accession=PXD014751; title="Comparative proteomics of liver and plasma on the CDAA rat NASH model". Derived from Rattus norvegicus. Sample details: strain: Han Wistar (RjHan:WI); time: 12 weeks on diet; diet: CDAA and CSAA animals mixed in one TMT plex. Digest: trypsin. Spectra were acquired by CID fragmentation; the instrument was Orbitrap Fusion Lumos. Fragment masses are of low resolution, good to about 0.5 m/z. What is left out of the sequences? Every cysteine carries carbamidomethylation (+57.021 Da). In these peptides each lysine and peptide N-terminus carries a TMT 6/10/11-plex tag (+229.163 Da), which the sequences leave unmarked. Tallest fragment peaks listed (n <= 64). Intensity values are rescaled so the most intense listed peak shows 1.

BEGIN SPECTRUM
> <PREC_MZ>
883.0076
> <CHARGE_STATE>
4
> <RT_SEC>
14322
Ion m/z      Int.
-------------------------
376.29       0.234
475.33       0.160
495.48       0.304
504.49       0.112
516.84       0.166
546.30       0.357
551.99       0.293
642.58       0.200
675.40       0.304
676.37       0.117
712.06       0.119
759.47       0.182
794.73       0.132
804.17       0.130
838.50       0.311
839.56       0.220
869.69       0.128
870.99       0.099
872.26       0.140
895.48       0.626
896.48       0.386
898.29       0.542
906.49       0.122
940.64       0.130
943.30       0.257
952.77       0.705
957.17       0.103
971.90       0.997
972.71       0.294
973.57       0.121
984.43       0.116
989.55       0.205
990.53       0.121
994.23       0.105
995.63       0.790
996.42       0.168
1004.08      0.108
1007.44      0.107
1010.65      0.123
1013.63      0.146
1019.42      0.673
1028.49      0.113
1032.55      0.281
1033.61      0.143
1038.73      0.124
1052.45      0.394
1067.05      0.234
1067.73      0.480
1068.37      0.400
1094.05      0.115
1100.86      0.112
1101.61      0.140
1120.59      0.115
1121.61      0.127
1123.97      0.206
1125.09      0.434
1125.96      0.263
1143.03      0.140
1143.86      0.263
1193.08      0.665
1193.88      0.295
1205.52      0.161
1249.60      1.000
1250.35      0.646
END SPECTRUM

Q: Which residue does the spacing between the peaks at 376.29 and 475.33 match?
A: That is a gap of 99.04, so it matches valine (V) (residue mass 99.07).

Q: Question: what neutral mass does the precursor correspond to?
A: Take the m/z, subtract 1.00728, multiply what remains by 4, and you get 3528.001 Da.

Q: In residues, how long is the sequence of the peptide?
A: 25 residues.

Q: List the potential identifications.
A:
* VYGPIFTLYLGMKPFVVLHGYEAVK - confident

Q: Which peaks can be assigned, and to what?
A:
mz,ion
376.29,y1+
475.33,y2+
516.84,y7++
546.30,y3+
675.40,y4+
676.37,y4+ 13C
712.06,y15+++
759.47,b5+
794.73,y12++
838.50,y5+
895.48,y6+
896.48,y6+ 13C
906.49,b6+
971.90,b13++
989.55,b7-H2O+
990.53,b7-H2O+ 13C
1032.55,y7+
1033.61,y7+ 13C
1038.73,y14++
1067.05,y15++
1120.59,b8+
1123.97,y16++
1193.08,b17++
1249.60,b18++

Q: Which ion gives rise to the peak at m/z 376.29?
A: m/z 376.29 is identified as y1+, representing the last residue (K), charge 1+.